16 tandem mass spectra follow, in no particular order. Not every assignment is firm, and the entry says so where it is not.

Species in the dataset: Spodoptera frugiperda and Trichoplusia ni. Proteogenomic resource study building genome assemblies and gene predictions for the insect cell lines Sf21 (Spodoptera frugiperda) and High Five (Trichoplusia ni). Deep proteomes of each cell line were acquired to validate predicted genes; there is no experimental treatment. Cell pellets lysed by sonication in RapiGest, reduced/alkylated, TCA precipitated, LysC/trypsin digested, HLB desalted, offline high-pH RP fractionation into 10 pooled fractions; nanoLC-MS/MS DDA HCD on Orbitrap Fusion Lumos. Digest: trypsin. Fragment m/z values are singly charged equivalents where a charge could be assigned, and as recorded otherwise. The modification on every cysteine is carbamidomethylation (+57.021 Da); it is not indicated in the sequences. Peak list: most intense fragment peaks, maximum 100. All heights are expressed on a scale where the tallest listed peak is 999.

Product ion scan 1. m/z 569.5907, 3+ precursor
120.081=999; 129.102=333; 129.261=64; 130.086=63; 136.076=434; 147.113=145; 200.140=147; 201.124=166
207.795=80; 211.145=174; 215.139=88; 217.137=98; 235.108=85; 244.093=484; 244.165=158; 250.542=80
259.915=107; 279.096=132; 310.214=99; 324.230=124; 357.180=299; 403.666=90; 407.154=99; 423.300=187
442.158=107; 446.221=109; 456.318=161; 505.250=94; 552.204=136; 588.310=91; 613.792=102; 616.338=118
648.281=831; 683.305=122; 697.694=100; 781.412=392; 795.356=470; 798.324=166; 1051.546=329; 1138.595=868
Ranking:
#1 IDQYYDLFSDDSPK selected as M+1, probability 99%
Peak labels: 120.08 imm(F); 129.10 y1-H2O; 130.09 y1-NH3; 136.08 imm(Y); 147.11 y1; 201.12 a2; 235.11 int. FS; 244.09 int. DQ; 244.17 y2; 279.10 int. YD; 357.18 b3; 407.15 int. DQY; 442.16 int. YYD; 446.22 y4; 648.28 y6; 683.31 b5; 795.36 y7; 798.32 b6

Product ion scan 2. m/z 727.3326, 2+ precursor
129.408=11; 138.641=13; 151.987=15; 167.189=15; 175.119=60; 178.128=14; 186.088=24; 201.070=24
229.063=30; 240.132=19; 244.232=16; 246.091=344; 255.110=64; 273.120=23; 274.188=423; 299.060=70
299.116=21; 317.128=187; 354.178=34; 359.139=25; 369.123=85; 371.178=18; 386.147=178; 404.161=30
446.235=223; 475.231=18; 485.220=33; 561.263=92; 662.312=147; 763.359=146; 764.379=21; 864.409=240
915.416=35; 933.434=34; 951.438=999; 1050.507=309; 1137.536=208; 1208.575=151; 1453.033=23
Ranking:
#1 MNASVSTTTN[+0.9840]GDVR, probability 99%
Peak labels: 175.12 y1; 186.09 int. NA; 229.06 b2-NH3; 246.09 b2; 255.11 int. NAS-H2O; 273.12 int. NAS; 274.19 y2; 299.12 b3-H2O; 317.13 b3; 386.15 b4-H2O; 404.16 b4; 446.24 y4; 485.22 b5-H2O; 561.26 y5; 662.31 y6; 763.36 y7; 864.41 y8; 933.43 y9-H2O; 951.44 y9; 1050.51 y10; 1137.54 y11; 1208.58 y12

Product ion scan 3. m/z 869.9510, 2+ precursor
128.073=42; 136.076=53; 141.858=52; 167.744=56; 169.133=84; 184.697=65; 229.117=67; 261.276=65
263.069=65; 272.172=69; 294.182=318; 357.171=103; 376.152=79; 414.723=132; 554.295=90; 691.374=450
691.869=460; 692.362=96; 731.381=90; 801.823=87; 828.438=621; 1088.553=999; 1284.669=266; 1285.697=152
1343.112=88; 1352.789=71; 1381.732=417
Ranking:
#1 VEQPPVPYPPPYAQR selected as M+1, probability 90%
Peak labels: 136.08 imm(Y); 229.12 b2; 294.18 int. PPV; 357.17 b3; 414.72 y7++; 554.30 int. PPVPY; 691.37 y12++; 731.38 y6; 828.44 y7; 1088.55 y9; 1284.67 y11; 1381.73 y12

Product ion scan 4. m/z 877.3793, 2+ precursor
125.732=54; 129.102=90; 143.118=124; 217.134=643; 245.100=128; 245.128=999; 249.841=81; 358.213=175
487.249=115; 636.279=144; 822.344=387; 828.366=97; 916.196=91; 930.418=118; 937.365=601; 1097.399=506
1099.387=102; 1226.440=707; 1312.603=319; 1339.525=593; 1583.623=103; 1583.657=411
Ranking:
#1 AVPFIECN[+0.9840]GEGGTCNK, probability 90%
Peak labels: 129.10 y1-H2O; 143.12 a2; 217.13 int. PF-CO; 245.13 int. PF; 358.21 int. PFI; 636.28 y6; 822.34 y8; 937.37 y9; 1097.40 y10; 1226.44 y11; 1339.53 y12; 1583.66 y14

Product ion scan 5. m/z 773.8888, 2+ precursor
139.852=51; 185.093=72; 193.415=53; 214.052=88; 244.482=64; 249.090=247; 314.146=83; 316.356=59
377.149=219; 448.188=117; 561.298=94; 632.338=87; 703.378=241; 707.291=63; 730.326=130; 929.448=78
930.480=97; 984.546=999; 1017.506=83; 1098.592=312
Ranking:
#1 TM[+15.9949]QANPALAATNGAAK selected as M+1, probability 99%
Peak labels: 185.09 b2-CH4SO; 249.09 b2; 314.15 int. QAN; 377.15 b3; 448.19 b4; 561.30 y6; 632.34 y7; 703.38 y8; 730.33 b7; 984.55 y11; 1098.59 y12

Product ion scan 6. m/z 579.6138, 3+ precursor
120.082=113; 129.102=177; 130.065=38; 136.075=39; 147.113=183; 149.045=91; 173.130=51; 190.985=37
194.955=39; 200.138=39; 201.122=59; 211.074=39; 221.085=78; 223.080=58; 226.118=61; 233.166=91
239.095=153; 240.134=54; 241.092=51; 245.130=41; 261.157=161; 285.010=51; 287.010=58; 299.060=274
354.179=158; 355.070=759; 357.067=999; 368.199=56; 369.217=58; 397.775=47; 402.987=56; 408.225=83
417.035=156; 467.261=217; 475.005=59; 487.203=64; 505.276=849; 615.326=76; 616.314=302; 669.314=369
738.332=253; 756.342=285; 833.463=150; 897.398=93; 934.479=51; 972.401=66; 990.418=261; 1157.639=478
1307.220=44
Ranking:
#1 RPNWDSM[+15.9949]SLQPFNK selected as M+1, probability 99%
Peak labels: 120.08 imm(F); 129.10 y1-H2O; 147.11 y1; 261.16 y2; 368.20 b3; 408.23 y3; 487.20 b8-NH3++; 505.28 y4; 616.31 y5-NH3; 669.31 b5; 738.33 b12++; 756.34 b6; 833.46 y7; 972.40 b8-H2O; 990.42 b8

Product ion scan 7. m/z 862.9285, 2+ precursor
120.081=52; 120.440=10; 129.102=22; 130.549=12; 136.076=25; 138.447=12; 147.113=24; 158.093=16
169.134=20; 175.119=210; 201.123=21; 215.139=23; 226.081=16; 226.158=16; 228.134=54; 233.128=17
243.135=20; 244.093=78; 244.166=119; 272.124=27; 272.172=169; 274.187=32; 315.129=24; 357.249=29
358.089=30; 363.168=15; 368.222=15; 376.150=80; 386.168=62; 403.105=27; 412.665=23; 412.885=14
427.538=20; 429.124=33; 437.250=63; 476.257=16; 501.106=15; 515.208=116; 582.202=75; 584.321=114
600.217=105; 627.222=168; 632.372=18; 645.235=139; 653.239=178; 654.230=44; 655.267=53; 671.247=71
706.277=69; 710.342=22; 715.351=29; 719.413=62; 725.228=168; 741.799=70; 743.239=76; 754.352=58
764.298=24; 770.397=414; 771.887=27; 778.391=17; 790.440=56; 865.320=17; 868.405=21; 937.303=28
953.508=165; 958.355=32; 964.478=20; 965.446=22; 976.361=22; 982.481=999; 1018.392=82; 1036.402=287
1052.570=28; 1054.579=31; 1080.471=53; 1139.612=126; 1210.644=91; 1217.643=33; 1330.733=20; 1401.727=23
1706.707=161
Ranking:
#1 [+43.0058]-DINEASVYASFQLPK, probability 85%
Peak labels: 120.08 imm(F); 129.10 y1-H2O; 136.08 imm(Y); 147.11 y1; 244.17 y2; 272.12 b2; 357.25 y3; 386.17 b3; 515.21 b4; 632.37 y5; 655.27 b6-H2O; 719.41 y6; 790.44 y7; 953.51 y8; 1052.57 y9; 1139.61 y10; 1210.64 y11

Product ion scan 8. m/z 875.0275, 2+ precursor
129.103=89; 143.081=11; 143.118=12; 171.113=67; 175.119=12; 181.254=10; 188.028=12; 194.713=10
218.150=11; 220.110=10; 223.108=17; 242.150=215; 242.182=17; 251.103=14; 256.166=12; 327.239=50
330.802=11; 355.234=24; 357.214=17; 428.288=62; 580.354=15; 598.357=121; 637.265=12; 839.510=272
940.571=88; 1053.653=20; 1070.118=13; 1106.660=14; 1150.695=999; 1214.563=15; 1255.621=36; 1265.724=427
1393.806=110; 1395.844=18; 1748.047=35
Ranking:
#1 VAALKDPLTPAAAILQR selected as M+1, probability 99%
Peak labels: 143.08 int. AA; 143.12 a2; 171.11 b2; 175.12 y1; 242.15 b3; 256.17 int. AAL; 327.24 a4; 355.23 b4; 357.21 int. LKD; 598.36 b6; 839.51 y8; 1150.70 y11; 1265.72 y12; 1393.81 y13; 1748.05 precursor

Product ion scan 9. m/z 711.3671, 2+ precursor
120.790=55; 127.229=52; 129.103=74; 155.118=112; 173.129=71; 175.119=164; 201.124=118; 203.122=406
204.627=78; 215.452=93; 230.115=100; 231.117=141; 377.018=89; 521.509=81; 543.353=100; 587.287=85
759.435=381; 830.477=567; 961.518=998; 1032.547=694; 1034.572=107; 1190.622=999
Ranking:
#1 VMSAAMASEALLAR selected as M+1, probability 99%
Peak labels: 175.12 y1; 203.12 a2; 230.12 int. SAA; 231.12 b2; 543.35 y5; 759.44 y7; 830.48 y8; 961.52 y9; 1032.55 y10; 1190.62 y12

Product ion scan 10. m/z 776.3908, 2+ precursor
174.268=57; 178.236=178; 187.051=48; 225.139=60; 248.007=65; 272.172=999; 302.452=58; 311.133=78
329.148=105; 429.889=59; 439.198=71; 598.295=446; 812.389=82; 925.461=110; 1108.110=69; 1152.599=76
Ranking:
#1 EAQAGAVIVDPNDPR, probability 90%
Peak labels: 272.17 y2; 311.13 b3-H2O; 329.15 b3; 439.20 b5-H2O; 598.30 y5; 812.39 y7; 1152.60 y11

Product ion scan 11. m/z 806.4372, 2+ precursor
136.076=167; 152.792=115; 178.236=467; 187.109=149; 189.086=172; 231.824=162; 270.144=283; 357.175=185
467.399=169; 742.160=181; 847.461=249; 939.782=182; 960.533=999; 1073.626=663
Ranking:
#1 STVSYLLTDSQAVVK selected as M+1, probability 90%
Peak labels: 136.08 imm(Y); 187.11 int. VS; 189.09 b2; 270.14 b3-H2O; 357.18 b4-H2O; 847.46 y8; 960.53 y9; 1073.63 y10

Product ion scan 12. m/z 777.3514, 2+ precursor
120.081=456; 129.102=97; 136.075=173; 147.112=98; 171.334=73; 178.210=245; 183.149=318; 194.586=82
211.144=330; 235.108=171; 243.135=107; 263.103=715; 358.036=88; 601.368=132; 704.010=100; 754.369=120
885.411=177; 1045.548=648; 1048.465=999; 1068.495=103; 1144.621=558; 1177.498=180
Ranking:
#1 FDLEYMDESYIK selected as M+1, probability 99%
Peak labels: 120.08 imm(F); 129.10 y1-H2O; 136.08 imm(Y); 147.11 y1; 235.11 a2; 243.14 int. LE; 263.10 b2; 754.37 y6; 885.41 y7; 1048.47 y8; 1177.50 y9

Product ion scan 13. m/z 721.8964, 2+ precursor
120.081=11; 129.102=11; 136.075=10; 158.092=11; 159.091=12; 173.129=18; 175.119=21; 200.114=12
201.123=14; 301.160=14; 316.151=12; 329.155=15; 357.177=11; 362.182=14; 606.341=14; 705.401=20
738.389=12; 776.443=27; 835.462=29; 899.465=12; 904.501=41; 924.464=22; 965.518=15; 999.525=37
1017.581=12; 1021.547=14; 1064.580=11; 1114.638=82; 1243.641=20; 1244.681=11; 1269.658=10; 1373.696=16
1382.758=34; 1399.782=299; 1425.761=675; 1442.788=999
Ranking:
#1 [+43.0058]-REPIQAVQVFGR, probability 40%
Peak labels: 120.08 imm(F); 158.09 y1-NH3; 175.12 y1; 200.11 b1; 301.16 a2; 329.16 b2; 362.18 y3-NH3; 606.34 y5; 705.40 y6; 738.39 b6; 776.44 y7; 904.50 y8; 965.52 b8; 1017.58 y9; 1064.58 b9; 1114.64 y10; 1442.79 precursor

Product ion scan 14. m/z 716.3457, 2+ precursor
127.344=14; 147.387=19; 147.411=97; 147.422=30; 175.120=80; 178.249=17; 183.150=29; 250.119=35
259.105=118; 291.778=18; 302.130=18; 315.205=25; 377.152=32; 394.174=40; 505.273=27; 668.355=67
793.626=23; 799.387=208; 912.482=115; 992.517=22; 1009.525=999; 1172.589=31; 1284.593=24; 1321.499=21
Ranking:
#1 GSNYPIMNLHER selected as M+1, probability 99%
Peak labels: 175.12 y1; 259.11 b3; 505.27 y8++; 668.36 y5; 799.39 y6; 912.48 y7; 992.52 y8-NH3; 1009.53 y8; 1172.59 y9

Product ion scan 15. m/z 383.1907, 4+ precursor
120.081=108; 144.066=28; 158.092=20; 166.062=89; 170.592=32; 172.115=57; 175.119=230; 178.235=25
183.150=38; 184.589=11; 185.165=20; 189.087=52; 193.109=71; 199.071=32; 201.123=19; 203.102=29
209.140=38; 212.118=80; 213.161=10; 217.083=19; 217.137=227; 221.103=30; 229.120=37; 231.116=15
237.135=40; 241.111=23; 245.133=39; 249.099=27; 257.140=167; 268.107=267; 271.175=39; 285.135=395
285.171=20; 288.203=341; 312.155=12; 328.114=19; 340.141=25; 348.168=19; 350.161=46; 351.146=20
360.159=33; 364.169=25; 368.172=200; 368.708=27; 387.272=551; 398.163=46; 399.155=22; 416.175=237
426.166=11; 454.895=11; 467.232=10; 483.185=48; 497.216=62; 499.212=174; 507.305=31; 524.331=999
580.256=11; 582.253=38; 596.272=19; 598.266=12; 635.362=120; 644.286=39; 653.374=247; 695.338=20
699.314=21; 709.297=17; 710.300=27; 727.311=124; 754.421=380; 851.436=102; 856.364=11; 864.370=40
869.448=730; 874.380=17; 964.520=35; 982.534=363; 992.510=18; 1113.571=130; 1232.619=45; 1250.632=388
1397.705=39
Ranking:
#1 MFHMLDTEHVLR selected as M+1, probability 99%
Peak labels: 120.08 imm(F); 158.09 y1-NH3; 175.12 y1; 185.17 int. VL-CO; 189.09 int. DT-CO; 199.07 int. DT-H2O; 201.12 int. LD-CO; 209.14 int. HV-CO; 213.16 int. VL; 217.08 int. DT; 217.14 int. ML-CO; 229.12 int. LD; 237.14 int. HV; 245.13 int. ML; 257.14 int. FH-CO; 271.18 y2-NH3; 285.14 int. FH; 288.20 y2; 360.16 int. MLD; 368.71 y6-H2O++; 387.27 y3; 398.16 b3-H2O; 416.18 b3; 483.19 int. DTEH; 497.22 int. HMLD; 507.31 y4-NH3; 524.33 y4; 635.36 y5-H2O; 653.37 y5; 754.42 y6; 851.44 y7-H2O; 869.45 y7; 964.52 y8-H2O; 982.53 y8; 1113.57 y9; 1232.62 y10-H2O; 1250.63 y10; 1397.71 y11

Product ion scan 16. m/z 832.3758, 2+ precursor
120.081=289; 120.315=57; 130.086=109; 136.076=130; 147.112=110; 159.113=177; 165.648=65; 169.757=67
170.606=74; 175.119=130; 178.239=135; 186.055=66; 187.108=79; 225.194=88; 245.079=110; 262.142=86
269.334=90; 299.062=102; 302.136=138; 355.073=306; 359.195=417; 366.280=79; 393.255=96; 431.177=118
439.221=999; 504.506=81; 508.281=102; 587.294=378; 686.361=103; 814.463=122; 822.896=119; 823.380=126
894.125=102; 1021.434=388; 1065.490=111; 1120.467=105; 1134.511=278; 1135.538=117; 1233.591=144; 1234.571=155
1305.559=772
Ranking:
#1 SVDEVLGYFGTDPDK with a sodium ion in place of a proton (+21.982 Da); the site is not settled, probability 90%
Peak labels: 120.08 imm(F); 130.09 y1-NH3; 136.08 imm(Y); 147.11 y1; 159.11 a2; 187.11 b2; 245.08 int. DE; 262.14 y2; 302.14 b3; 359.20 y3; 431.18 b4; 823.38 precursor-H2O++; 1021.43 y9; 1134.51 y10; 1233.59 y11; 1305.56 b12